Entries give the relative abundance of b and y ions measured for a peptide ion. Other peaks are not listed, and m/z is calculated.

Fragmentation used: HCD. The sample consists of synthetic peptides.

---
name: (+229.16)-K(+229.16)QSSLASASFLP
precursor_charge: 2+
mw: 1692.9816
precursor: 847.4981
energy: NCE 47
peaks:
- [116.071, 300, "y1"]
- [229.155, 50, "y2"]
- [537.340, 999, "b6++"]
- [580.856, 739, "b7++"]
- [587.428, 190, "b1"]
- [616.374, 150, "b8++"]
- [659.890, 20, "b9++"]
- [715.487, 70, "b2"]
- [802.519, 60, "b3"]
- [889.551, 140, "b4"]
- [1002.635, 80, "b5"]
- [1073.672, 90, "b6"]
- [1160.704, 60, "b7"]

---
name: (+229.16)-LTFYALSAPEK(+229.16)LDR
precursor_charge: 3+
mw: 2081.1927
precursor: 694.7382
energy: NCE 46
peaks:
- [175.119, 909, "y1"]
- [290.146, 70, "y2"]
- [343.254, 569, "b1"]
- [380.748, 60, "y4++"]
- [403.230, 60, "y3"]
- [444.302, 719, "b2"]
- [493.795, 90, "y6++"]
- [529.314, 30, "y7++"]
- [572.830, 30, "y8++"]
- [591.370, 999, "b3"]
- [629.372, 20, "y9++"]
- [664.890, 20, "y10++"]
- [746.422, 20, "y11++"]
- [754.434, 729, "b4"]
- [760.488, 100, "y4"]
- [825.471, 490, "b5"]
- [889.530, 10, "y5"]
- [938.555, 80, "b6"]
- [954.548, 10, "b13++"]
- [986.583, 180, "y6"]
- [1025.587, 50, "b7"]
- [1057.620, 60, "y7"]
- [1096.624, 10, "b8"]
- [1144.652, 140, "y8"]
- [1257.736, 70, "y9"]
- [1328.774, 70, "y10"]
- [1491.837, 40, "y11"]

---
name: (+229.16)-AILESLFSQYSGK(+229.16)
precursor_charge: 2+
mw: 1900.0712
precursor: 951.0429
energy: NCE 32
peaks:
- [301.207, 789, "b1"]
- [376.276, 240, "y1"]
- [414.291, 999, "b2"]
- [433.297, 420, "y2"]
- [520.329, 579, "y3"]
- [527.375, 649, "b3"]
- [656.418, 849, "b4"]
- [683.393, 519, "y4"]
- [743.450, 559, "b5"]
- [811.451, 260, "y5"]
- [856.534, 549, "b6"]
- [898.483, 749, "y6"]
- [1003.603, 460, "b7"]
- [1045.552, 689, "y7"]
- [1090.635, 190, "b8"]
- [1158.636, 240, "y8"]
- [1218.693, 160, "b9"]
- [1245.668, 519, "y9"]
- [1374.710, 360, "y10"]
- [1381.756, 140, "b10"]
- [1468.788, 80, "b11"]
- [1487.794, 400, "y11"]
- [1525.810, 30, "b12"]
- [1600.878, 170, "y12"]